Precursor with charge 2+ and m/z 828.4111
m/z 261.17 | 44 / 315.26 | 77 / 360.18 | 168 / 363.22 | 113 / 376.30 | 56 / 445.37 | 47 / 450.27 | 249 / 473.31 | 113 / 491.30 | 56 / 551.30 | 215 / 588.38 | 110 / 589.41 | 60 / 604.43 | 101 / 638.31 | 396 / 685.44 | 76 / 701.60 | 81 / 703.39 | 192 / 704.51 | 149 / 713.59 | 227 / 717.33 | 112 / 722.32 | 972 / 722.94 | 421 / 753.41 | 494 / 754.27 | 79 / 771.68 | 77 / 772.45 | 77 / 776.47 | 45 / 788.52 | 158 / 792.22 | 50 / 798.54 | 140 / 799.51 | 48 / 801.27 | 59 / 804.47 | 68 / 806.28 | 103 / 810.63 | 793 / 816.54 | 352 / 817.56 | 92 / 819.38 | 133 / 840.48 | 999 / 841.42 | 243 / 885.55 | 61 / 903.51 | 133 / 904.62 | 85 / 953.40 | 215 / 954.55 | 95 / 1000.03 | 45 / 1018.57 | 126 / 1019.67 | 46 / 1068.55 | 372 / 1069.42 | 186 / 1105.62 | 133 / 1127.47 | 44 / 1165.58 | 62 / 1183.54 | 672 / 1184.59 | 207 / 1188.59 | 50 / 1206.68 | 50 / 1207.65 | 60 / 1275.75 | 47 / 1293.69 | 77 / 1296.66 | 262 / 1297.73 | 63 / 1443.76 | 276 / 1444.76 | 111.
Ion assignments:
363.22: y3 +TSR
450.27: y4 +S
551.30: y5 +T
638.31: y6 +S
753.41: y7 +D
840.48: y8 +S
953.40: y9 +L
1068.55: y10 +D
1183.54: y11 +D
1296.66: y12 +L
1443.76: y13 +F
722.32: y13^2
360.18: b3 +LVF
473.31: b4 +L
588.38: b5 +D
703.39: b6 +D
816.54: b7 +L
903.51: b8 +S
1018.57: b9 +D
1105.62: b10 +S
1206.68: b11 +T
1293.69: b12 +S
1165.58: y11-18
713.59: y13-18^2
685.44: b6-18
798.54: b7-18
885.55: b8-18
1188.59: b11-18
1275.75: b12-18
445.37: a4
788.52: a7
819.38: parent-18^2
754.27: y7 13C
799.51: b7-18 13C
817.56: b7 13C
841.42: y8 13C
904.62: b8 13C
954.55: y9 13C
1019.67: b9 13C
1069.42: y10 13C
1184.59: y11 13C
1297.73: y12 13C
1444.76: y13 13C
ID: LVFLDDLSDSTSTSR
Probability correct: 99%
Next best: -
Molecular formula: C70H114N18O28; Theoretical neutral mass: 1654.8050 Da; Intensity explained: 78%; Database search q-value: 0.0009; Protein: Leucine-binding protein domain-containing protein (ACA1_279470, L8H749); Order taken from the database: L1-V2, T13-R15

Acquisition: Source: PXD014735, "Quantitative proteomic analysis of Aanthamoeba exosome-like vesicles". This sample is of Acanthamoeba castellanii origin. The sample: strain: ATCC 30010; material: extracellular vesicles from culture supernatant; medium: PYG medium (proteose peptone yeast extract glucose); extract: exosome-like vesicle protein, trypsin digest, desalted. Proteins were digested with trypsin. The peptide ions were fragmented by CID; the mass spectrometer was LTQ Orbitrap. Expect fragment mass errors of up to 0.5 m/z.